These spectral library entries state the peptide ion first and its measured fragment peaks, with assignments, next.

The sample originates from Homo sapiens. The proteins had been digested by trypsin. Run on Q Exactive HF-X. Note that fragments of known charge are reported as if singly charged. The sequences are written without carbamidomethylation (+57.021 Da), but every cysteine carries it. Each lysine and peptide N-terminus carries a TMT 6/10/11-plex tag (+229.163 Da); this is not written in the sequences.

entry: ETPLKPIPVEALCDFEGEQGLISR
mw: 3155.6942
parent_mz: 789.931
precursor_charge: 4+
Mz: [110.071, 120.081, 133.043, 136.076, 159.092, 169.133, 175.119, 183.149, 197.128, 230.170, 248.180, 262.151, 276.065, 315.259, 326.171, 343.254, 359.212, 375.235, 376.276, 397.208, 414.291, 453.245, 470.271, 473.328, 475.344, 545.341, 559.295, 562.379, 628.423, 673.400, 725.440, 741.371, 741.506, 768.480, 853.500, 859.463, 952.559, 988.505, 990.560, 1027.658, 1110.708, 1124.709, 1135.572, 1147.622, 1166.687, 1209.798, 1237.718, 1237.793, 1250.602, 1350.815, 1352.724, 1410.637, 1421.849, 1424.857, 1433.915, 1562.958, 1579.977, 1633.995, 1677.937, 1747.080, 1840.130, 2022.137, 2210.235, 2367.363]
h: [4, 9, 3, 3, 2, 2, 5, 2, 3, 14, 1, 5, 2, 2, 3, 4, 1, 3, 8, 2, 3, 3, 3, 3, 2, 4, 2, 2, 2, 4, 5, 2, 2, 2, 4, 11, 2, 4, 6, 19, 3, 2, 4, 2, 3, 7, 5, 27, 3, 1, 2, 1, 6, 4, 8, 17, 100, 19, 4, 5, 1, 7, 4, 17]
assignment: [null, "immonium F", "immonium C(cam)", null, null, null, "y1", null, null, "intact tag", null, "y2", null, null, "int PVE", null, "b1", "y3", null, "int PVEA", null, null, null, null, null, "y5", null, null, null, "y6", null, null, null, null, null, "y8", null, "y9", null, "b5", null, "b6", "y10", null, null, "a7", null, "b7", "y11", null, null, "y12", null, null, "b9", "b10", null, "b11", null, "b12", null, "b14", null, null]
Reliability: confident